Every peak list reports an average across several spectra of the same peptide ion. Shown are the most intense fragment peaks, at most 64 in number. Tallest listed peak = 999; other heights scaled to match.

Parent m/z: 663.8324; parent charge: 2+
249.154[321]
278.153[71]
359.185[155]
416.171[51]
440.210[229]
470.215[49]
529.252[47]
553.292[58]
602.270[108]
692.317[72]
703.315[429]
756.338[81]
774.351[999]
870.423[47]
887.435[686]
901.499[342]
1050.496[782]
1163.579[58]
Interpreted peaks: 249.154: a2; 359.185: y3; 416.171: internal ATNE; 440.210: b3; 470.215: y4-18; 553.292: b4; 602.270: y5; 703.315: y6; 756.338: y7-18; 774.351: y7; 887.435: y8; 1050.496: y9; 1163.579: y10
Putative peptide: YLYIATNEPDK
Probability: 99%
Modified residues: none
Elemental formula: C61H91N13O20
Calculated monoisotopic mass: 1325.6503 Da
Bonds covered: 7 of 10

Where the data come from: Organism(s): Zea mays. Fragmented using CID.